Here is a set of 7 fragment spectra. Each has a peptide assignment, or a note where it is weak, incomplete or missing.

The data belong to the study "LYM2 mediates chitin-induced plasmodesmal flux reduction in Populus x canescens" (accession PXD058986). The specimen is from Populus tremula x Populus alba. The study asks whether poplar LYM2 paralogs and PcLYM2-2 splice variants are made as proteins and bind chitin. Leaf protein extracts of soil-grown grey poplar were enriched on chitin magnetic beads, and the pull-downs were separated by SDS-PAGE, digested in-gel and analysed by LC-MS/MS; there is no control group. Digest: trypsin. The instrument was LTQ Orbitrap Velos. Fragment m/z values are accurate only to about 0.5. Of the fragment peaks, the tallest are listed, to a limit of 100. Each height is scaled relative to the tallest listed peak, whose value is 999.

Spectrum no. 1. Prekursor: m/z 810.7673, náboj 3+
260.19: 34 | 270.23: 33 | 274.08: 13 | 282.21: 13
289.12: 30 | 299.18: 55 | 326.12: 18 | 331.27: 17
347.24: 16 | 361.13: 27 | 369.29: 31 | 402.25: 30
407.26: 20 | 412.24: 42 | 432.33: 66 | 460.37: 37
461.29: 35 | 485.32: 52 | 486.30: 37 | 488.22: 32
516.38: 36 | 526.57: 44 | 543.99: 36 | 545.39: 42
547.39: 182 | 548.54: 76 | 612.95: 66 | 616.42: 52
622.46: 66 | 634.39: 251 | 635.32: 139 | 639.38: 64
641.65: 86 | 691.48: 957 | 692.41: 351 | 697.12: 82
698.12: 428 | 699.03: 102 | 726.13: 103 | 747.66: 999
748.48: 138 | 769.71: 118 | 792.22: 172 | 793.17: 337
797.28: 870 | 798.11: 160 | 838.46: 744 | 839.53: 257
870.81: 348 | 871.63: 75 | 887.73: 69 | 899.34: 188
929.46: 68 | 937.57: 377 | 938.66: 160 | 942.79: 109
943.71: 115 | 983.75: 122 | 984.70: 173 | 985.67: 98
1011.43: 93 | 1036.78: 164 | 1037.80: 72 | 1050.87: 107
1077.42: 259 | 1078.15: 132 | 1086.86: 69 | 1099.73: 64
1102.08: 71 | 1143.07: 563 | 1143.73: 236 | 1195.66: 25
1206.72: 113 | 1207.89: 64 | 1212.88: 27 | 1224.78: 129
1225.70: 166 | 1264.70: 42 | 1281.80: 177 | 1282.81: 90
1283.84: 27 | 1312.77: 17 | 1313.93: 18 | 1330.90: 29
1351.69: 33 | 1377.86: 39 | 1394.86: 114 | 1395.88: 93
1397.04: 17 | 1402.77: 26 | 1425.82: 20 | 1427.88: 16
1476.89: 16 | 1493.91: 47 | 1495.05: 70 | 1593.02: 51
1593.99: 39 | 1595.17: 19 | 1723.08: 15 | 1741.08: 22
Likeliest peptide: (+57.02)-GIALNLENENVGIVVFGSDTAIK 65%; alternatively anything else 35%
Peak labels: b14 2+ at 747.66 | y7 at 691.48 | b15 2+ at 797.28 | y8 at 838.46 | b22 2+ at 1143.07 | b13 2+ at 698.12 | y9 at 937.57 | y7 iso1 at 692.41 | b16 2+ at 870.81 | b21-H2O 2+ at 1077.42 | y8 iso1 at 839.53 | y6 at 634.39 | b17 2+ at 899.34 | y5 at 547.39 | b12 at 1281.80 | y10 at 1036.78 | y9 iso1 at 938.66 | b11 at 1224.78 | b13 at 1394.86 | y12 at 1206.72 | b18 2+ at 942.79 | b20 2+ at 1050.87 | b13 iso1 at 1395.88 | b12 iso1 at 1282.81 | b12 2+ at 641.65 | y5 iso1 at 548.54 | y10 iso1 at 1037.80 | y21 2+ at 1102.08 | b11 2+ at 612.95 | b6-NH3 at 622.46 | y4 at 432.33 | y12 iso1 at 1207.89 | b6 at 639.38 | b3 at 299.18 | y6-H2O at 616.42 | b15 at 1593.02 | b14 at 1493.91 | b4 at 412.24 | b12-NH3 at 1264.70 | b15 iso1 at 1593.99 | b13-NH3 at 1377.86 | y2 at 260.19 | y3 at 331.27

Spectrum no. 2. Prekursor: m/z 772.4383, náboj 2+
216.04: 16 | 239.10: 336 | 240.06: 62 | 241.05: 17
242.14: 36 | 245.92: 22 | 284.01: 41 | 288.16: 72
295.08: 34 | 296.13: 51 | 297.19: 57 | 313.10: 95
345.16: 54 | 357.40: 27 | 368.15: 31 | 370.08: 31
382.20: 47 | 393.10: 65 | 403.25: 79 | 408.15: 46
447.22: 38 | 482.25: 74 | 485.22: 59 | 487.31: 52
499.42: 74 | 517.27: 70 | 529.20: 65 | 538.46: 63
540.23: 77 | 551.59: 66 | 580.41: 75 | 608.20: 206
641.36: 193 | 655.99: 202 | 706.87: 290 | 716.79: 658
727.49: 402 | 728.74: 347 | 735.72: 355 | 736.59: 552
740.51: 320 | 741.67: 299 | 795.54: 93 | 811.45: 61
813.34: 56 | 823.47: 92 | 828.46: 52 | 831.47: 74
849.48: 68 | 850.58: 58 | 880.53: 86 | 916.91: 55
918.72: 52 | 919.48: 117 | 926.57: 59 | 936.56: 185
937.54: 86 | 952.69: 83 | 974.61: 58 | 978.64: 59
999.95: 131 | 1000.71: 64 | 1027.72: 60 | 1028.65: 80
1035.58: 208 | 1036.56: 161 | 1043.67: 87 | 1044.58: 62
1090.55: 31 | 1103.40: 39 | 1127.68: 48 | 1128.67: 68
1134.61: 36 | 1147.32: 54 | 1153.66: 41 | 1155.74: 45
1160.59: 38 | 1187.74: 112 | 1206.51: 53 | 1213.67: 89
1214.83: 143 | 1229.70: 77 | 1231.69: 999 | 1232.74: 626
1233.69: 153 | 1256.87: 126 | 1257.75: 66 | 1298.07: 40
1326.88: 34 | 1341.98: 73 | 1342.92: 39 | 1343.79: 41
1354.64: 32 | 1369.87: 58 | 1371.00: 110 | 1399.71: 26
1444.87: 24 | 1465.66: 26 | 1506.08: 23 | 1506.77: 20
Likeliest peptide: (+57.02)-VRPVVSQGFGATIR 60%; alternatively anything else 40%
Peak labels: y12 at 1231.69 | y12 iso1 at 1232.74 | y10 at 1035.58 | b5 at 608.20 | y9 at 936.56 | y10 iso1 at 1036.56 | b12 at 1256.87 | y9-NH3 at 919.48 | b2 at 313.10 | a7 at 795.54 | b7 at 823.47 | y12-H2O at 1213.67 | y9 iso1 at 937.54 | b8 at 880.53 | a5 at 580.41 | y8-H2O at 831.47 | y2 at 288.16 | y5 at 517.27 | y8 at 849.48 | b12 iso1 at 1257.75 | b3-NH3 at 393.10 | b9 at 1027.72 | b2-NH3 at 296.13 | a11 at 1127.68 | a3 at 382.20 | b11 at 1155.74 | y11 at 1134.61 | b2-H2O at 295.08

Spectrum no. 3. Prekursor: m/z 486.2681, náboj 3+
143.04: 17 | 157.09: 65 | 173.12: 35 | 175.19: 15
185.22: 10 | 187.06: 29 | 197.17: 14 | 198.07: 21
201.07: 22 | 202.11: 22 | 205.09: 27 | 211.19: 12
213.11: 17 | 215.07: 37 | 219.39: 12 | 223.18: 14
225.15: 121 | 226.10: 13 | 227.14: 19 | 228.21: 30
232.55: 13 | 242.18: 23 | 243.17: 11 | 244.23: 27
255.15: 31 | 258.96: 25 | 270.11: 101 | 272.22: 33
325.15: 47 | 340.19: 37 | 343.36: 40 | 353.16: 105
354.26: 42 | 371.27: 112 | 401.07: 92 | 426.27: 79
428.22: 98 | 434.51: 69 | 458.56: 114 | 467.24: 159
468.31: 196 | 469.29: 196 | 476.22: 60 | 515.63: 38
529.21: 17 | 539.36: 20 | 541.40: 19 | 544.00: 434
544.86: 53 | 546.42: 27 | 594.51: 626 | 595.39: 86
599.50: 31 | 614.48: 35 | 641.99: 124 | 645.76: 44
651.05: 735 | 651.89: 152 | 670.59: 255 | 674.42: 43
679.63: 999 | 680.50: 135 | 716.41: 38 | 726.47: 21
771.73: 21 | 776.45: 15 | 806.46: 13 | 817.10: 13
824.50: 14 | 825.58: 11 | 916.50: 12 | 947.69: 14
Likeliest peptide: VGLTGLTVAEH(+57.02)FR 55%; alternatively VGLTGLTVAE(+57.02)HFR 20%; alternatively anything else 25%
Peak labels (best match): y12 2+ at 679.63 | y11 2+ at 651.05 | y10 2+ at 594.51 | y9 2+ at 544.00 | b12 2+ or y11-H2O 2+ at 641.99 | y7 2+ at 458.56 | b4 or b8 2+ at 371.27 | b4-H2O at 353.16 | b3 at 270.11 | b5 at 428.22 | y5 at 716.41 | a3 at 242.18

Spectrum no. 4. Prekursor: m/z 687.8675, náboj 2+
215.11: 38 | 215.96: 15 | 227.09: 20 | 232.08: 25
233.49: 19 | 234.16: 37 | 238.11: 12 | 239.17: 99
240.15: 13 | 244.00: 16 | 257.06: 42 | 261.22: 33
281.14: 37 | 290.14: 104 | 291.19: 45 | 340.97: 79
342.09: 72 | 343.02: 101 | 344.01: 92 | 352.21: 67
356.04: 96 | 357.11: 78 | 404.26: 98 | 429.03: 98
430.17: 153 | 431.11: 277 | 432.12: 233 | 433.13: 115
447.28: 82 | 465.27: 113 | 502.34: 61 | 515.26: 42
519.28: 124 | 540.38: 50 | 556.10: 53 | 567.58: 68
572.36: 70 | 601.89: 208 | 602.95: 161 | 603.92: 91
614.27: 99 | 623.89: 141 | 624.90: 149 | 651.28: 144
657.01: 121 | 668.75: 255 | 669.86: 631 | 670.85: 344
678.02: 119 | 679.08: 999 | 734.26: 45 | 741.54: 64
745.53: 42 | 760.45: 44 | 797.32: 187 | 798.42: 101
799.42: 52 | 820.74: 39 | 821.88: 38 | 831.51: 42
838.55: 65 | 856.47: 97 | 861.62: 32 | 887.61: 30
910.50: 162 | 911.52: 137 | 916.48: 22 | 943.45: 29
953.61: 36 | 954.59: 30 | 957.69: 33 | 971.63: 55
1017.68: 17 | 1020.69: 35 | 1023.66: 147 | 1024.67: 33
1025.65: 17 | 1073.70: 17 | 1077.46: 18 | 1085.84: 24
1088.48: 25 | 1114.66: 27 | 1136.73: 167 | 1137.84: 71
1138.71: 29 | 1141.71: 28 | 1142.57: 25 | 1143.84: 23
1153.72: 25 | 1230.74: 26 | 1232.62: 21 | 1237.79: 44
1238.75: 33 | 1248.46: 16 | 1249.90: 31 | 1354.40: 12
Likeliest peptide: HTLIIYDDLSK(+57.02) 25%; alternatively anything else 75%
Peak labels: p-H2O 2+ at 679.08 | y6 at 797.32 | y9 at 1136.73 | y7 at 910.50 | y8 at 1023.66 | y4 at 519.28 | b4 at 465.27 | y6 iso1 at 798.42 | b2 at 239.17 | y3 at 404.26 | b7 2+ at 429.03 | b7 at 856.47 | b4-H2O at 447.28 | y9 iso1 at 1137.84 | b3 at 352.21 | b7-H2O at 838.55 | b6 at 741.54 | y4-NH3 at 502.34 | b8 at 971.63 | y10 at 1237.79 | b8-H2O at 953.61 | y8 iso1 at 1024.67 | y10 iso1 at 1238.75 | b10-H2O at 1153.72

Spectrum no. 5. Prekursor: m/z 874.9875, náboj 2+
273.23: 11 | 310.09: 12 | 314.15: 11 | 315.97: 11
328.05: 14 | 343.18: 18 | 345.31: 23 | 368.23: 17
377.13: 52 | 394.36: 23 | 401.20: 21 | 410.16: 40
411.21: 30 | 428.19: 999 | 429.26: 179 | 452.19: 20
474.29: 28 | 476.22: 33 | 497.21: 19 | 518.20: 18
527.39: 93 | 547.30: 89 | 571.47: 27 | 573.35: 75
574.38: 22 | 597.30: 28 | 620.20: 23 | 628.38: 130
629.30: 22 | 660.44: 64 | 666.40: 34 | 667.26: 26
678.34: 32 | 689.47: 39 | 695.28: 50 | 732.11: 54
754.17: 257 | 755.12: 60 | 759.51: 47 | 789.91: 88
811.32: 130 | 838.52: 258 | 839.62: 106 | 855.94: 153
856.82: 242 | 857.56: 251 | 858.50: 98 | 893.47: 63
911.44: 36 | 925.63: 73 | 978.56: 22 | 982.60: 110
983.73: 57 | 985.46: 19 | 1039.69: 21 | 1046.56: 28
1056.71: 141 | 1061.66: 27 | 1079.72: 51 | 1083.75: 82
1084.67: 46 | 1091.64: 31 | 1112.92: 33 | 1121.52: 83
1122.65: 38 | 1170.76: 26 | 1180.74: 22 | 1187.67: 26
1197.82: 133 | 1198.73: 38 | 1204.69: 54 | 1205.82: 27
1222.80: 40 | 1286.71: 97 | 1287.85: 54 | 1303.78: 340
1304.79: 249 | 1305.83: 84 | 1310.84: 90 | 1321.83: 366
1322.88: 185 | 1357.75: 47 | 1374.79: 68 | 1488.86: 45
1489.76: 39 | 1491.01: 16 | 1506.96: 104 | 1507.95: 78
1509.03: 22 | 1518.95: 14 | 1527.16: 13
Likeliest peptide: (+57.02)-GQPVLNTGSPITVPVGR 75%; alternatively anything else 25%
Peak labels: y4 at 428.19 | b13 at 1321.83 | b13-H2O at 1303.78 | y8 at 838.52 | y15 2+ at 754.17 | b13-H2O iso1 at 1304.79 | b13 iso1 at 1322.88 | y4 iso1 at 429.26 | y12 at 1197.82 | y6 at 628.38 | y10 at 982.60 | y8 iso1 at 839.62 | y15 at 1506.96 | y5 at 527.39 | y13 at 1310.84 | b11 at 1121.52 | y11 at 1083.75 | y15 iso1 at 1507.95 | y9 at 925.63 | b9-H2O at 893.47 | y10 iso1 at 983.73 | b12-H2O at 1204.69 | y11 iso1 at 1084.67 | y15-H2O at 1488.86 | b12 at 1222.80 | y15-H2O iso1 at 1489.76 | b11 iso1 at 1122.65 | y12 iso1 at 1198.73 | b9 at 911.44 | b6 at 666.40 | b12-H2O iso1 at 1205.82 | y12-NH3 at 1180.74 | y6 iso1 at 629.30

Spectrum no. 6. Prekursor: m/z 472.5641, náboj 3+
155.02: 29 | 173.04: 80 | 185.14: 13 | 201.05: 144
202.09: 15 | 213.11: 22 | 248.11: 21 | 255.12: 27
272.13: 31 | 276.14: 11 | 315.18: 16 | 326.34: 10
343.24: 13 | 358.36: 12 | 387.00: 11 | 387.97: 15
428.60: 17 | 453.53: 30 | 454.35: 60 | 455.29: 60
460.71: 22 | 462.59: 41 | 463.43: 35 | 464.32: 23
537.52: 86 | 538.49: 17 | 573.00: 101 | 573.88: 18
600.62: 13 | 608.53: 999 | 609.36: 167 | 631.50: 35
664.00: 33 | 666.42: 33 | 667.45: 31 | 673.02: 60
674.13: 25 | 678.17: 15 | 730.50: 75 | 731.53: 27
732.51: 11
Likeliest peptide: AEAAGASVENFLSK and a sodium ion in place of a proton (+21.982 Da), position not fixed by the fragments 40%; alternatively anything else 60%
Peak labels: y12 2+ or y5 at 608.53 | b2 at 201.05 | y11 2+ at 573.00 | y10 2+ at 537.52 | a2 at 173.04 | y13 2+ at 673.02 | b3 at 272.13

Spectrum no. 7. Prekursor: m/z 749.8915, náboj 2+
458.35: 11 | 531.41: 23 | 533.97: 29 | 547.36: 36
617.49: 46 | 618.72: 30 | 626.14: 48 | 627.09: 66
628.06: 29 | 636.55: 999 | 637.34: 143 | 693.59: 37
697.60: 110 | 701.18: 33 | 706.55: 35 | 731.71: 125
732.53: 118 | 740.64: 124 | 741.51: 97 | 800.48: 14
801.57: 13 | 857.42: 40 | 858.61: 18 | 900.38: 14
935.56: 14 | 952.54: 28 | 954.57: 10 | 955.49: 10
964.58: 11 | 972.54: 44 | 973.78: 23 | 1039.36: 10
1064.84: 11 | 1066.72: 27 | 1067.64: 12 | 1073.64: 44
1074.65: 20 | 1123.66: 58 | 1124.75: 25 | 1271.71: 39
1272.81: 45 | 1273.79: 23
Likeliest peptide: INPTTS(+27.99)GPGVSALEK 90%
Mass error: +0.6 ppm
Peak labels: y13 2+ at 636.55 | p-H2O 2+ at 740.64 | y10 at 972.54 | y11 at 1073.64 | y9 at 857.42 | y13 at 1271.71 | y14 2+ at 693.59 | y5 at 547.36 | b10 at 952.54 | y11 iso1 at 1074.65 | y9 iso1 at 858.61 | y10-H2O at 954.57